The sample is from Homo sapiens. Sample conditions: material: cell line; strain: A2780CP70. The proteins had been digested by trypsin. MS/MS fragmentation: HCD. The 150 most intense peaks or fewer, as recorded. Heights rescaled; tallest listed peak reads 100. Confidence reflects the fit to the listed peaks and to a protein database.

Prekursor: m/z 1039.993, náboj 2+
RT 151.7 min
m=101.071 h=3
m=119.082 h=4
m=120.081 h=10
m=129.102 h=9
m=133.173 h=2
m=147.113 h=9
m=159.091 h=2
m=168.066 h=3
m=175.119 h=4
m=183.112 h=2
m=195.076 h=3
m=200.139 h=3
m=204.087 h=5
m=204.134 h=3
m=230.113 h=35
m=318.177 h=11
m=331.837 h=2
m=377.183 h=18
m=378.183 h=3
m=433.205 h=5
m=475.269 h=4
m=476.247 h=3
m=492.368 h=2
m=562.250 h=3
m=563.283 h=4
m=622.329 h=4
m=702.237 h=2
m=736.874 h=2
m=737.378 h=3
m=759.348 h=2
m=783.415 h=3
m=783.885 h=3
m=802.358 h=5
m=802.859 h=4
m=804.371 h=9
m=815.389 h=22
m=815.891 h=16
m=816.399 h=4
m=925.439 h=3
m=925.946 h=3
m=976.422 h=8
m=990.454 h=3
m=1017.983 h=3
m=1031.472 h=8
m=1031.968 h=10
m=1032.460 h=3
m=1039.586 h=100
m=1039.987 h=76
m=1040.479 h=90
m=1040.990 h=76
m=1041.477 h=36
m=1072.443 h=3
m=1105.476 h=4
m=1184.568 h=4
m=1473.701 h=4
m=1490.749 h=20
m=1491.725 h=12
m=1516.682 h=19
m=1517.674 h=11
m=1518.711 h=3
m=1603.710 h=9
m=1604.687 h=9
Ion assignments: 147.11: y1+, 204.13: y2+, 318.18: y3+, 433.21: y4+, 562.25: y5+, 804.37: y7+, 976.42: y9+, 1105.48: y10+, 1516.68: y13+, 1603.71: y14+, 802.36: y14++, 925.44: y16++, 230.11: b2+, 377.18: b3+, 476.25: b4+, 563.28: b5+, 129.10: y1-H2O+, 815.39: b14-NH3++, 1031.47: precursor-NH3++, 1039.99: precursor++, 101.07: immonium Q, 120.08: immonium F, 159.09: immonium W, 378.18: b3+ isotope, 802.86: y14++ isotope, 815.89: b14-NH3++ isotope, 816.40: b14-NH3++ 2nd isotope, 925.95: y16++ isotope, 1031.97: precursor-NH3++ isotope, 1032.46: precursor-NH3++ 2nd isotope, 1517.67: y13+ isotope
Call: TQFVSPWKEGDELEDNGK [99%]
Modifications: none; Calculated monoisotopic mass: 2077.9593 Da; Matched intensity: 44%; Backbone bonds with an ion: 12 of 17; Source protein: AP-3 complex subunit beta-1 (AP3B1, O00203); Protein positions: 254-271; Protein's organism: Homo sapiens; Residues whose order the peaks leave open: T1-Q2, P6-K8, G10-D11, E12-L13